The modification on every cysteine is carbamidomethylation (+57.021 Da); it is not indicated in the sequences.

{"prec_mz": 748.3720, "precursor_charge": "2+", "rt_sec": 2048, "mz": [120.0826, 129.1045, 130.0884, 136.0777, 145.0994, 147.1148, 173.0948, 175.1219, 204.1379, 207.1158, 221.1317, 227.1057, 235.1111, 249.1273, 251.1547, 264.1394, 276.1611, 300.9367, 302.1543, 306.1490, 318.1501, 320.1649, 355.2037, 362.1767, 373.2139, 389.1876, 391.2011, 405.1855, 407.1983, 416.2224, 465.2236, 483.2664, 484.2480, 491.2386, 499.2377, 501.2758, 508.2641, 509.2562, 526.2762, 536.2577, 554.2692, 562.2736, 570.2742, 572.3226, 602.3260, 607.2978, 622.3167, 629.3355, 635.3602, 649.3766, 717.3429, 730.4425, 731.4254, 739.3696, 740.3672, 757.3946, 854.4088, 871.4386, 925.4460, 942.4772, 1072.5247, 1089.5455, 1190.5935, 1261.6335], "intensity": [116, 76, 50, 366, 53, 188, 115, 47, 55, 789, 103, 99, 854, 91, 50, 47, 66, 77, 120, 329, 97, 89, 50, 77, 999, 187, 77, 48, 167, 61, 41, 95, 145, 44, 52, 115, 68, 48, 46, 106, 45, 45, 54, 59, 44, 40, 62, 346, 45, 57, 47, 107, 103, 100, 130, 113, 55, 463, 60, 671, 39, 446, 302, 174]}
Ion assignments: [(147.1148, "y1"), (276.1611, "y2"), (373.2139, "y3"), (501.2758, "y4"), (629.3355, "y6"), (757.3946, "y7"), (871.4386, "y8"), (942.4772, "y9"), (1089.5455, "y10"), (1190.5935, "y11"), (1261.6335, "y12"), (235.1111, "b2"), (306.1490, "b3"), (407.1983, "b4"), (554.2692, "b5"), (129.1045, "y1-H2O"), (130.0884, "y1-NH3"), (355.2037, "y3-H2O"), (483.2664, "y4-H2O"), (484.2480, "y4-NH3"), (740.3672, "y7-NH3"), (854.4088, "y8-NH3"), (925.4460, "y9-NH3"), (1072.5247, "y10-NH3"), (622.3167, "y12-H2O++"), (389.1876, "b4-H2O"), (536.2577, "b5-H2O"), (607.2978, "b6-H2O"), (207.1158, "a2"), (526.2762, "a5"), (739.3696, "parent-H2O++"), (145.0994, "int. AT-CO"), (173.0948, "int. AT"), (221.1317, "int. TF-CO"), (227.1057, "int. PE"), (249.1273, "int. TF"), (302.1543, "int. ATF-H2O"), (320.1649, "int. ATF"), (391.2011, "int. ATFA"), (120.0826, "Imm-F"), (136.0777, "Imm-Y")]
Peptide: AYATFANQGAQPEK - near certain
Modifications: none
Precursor error: +12.8 ppm
Matched intensity: 86%
Backbone bonds with an ion: 11 of 13
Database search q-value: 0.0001
Measured neutral mass: 1494.729 Da

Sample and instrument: The peptides come from proteins digested with trypsin. Recorded with HCD fragmentation (instrument: Q Exactive HF-X).